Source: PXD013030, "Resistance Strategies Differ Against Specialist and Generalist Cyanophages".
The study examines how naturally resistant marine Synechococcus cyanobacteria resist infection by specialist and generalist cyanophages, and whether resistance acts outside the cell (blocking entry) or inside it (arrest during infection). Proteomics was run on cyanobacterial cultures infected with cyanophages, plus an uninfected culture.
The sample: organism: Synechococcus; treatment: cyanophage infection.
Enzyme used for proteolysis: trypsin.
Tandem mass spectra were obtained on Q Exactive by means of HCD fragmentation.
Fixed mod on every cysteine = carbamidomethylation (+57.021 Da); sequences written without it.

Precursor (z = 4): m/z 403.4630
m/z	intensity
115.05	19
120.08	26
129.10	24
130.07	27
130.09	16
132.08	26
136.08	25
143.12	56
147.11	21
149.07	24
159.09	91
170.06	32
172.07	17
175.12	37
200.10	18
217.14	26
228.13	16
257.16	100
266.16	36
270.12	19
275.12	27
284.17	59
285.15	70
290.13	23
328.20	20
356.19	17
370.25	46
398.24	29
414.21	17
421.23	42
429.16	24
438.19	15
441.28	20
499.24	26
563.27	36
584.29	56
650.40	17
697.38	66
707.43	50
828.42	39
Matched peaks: {"y1": 147.11, "y2": 284.17, "y3": 421.23, "y4": 584.29, "y5": 697.38, "y6": 828.42, "b2": 115.05, "b3": 172.07, "b4": 285.15, "b5": 398.24, "y1-H2O": 129.10, "y1-NH3": 130.09, "y2-H2O": 266.16, "y7-NH3++": 499.24, "y8-NH3++": 563.27, "a4": 257.16, "a5": 370.25, "internal AQ": 200.10, "internal GGI": 228.13, "internal HH": 275.12, "internal LYH": 414.21, "internal YHH": 438.19, "imm(Y)": 136.08, "imm(W)": 159.09}
Interpretation: GGGILAQWMLYHHK
How sure: 0.50
Close rivals: GGGIIAQWMLYHHK, probability 0.50